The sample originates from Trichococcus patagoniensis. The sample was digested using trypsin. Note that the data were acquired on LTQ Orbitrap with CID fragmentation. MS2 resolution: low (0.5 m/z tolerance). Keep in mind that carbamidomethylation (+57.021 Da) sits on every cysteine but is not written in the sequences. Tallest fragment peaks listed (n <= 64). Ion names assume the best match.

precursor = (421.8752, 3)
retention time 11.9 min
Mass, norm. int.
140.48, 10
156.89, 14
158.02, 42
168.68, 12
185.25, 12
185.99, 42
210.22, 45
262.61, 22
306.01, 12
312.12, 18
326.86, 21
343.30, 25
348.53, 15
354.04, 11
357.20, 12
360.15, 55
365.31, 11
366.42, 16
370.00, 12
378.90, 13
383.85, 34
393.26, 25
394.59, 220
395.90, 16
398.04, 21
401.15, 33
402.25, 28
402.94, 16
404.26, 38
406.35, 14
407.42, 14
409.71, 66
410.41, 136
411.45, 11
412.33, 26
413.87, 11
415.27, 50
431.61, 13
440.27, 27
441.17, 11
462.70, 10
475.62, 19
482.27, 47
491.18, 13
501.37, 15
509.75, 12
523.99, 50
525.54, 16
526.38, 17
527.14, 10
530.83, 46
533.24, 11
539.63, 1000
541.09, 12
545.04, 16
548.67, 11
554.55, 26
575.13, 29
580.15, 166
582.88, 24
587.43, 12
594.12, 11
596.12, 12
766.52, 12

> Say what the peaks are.
185.99 (b2), 262.61 (y4^2+), 410.41 (b8-18^2+), 539.63 (y9^2+)

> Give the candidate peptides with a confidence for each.
NAPSQLEPDHR (confidence 0.99)

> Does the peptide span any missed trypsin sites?
Missed sites: 0.

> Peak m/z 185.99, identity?
m/z 185.99 is assigned as b2, that is, the first 2 residues (NA), charge 1+.

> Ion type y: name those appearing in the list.
y4 and y9.